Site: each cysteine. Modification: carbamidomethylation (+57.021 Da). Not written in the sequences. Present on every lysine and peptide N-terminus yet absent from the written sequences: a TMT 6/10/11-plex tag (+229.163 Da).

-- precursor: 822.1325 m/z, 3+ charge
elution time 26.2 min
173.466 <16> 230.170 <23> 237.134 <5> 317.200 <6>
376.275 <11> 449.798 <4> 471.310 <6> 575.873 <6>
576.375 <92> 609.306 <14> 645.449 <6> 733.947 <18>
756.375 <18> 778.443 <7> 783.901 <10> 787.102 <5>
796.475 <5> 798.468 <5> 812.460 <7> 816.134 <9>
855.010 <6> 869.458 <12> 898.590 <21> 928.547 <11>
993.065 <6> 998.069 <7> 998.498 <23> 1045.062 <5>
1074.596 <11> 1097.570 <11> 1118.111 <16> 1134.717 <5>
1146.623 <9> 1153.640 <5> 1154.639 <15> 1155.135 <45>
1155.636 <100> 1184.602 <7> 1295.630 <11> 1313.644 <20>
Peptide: SYEFIEVSEPRPGVGLVK
Probability correct: 0.99
Other possibilities: n/a
Elemental formula: C108[13C]8H184N24[15N]2O32
Error: -0.9 ppm
Share of listed intensity explained: 59%
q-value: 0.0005
Protein match: Probable enoyl-CoA hydratase, mitochondrial (CTHT_0070770, G0SFG9)
Protein positions: 34-51
Observed mass: 2463.376 Da
Order not fixed by the main ion series: P10-R11, P12-V14, G15-V17
Peak labels: intact tag at 230.170; b1 at 317.200; y1 at 376.275; y7++ at 449.798; y9++ at 576.375; b3 at 609.306; y4 at 645.449; y12++ at 733.947; b4 at 756.375; b11++ at 783.901; y13++ at 798.468; p-H2O+++ at 816.134; y14++ at 855.010; b5 at 869.458; y7 at 898.590; y15++ at 928.547; y16++ at 993.065; b6 at 998.498; b17++ at 1045.062; y17++ at 1074.596; b7 at 1097.570; y9-NH3 at 1134.717; b8 at 1184.602; b9-H2O at 1295.630; b9 at 1313.644

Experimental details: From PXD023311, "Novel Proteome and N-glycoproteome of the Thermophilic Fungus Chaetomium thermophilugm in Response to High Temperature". The sample was prepared from Thermochaetoides thermophila. The sample: strain: CGMCC 3.17990; material: mycelium; medium: CCM medium; time: 3 days growth; temperature: 30, 50 and 55 °C mixed in one TMT set; fraction: 5. The digesting enzyme was trypsin. Instrument used: Q Exactive Plus. Fragmentation used: HCD.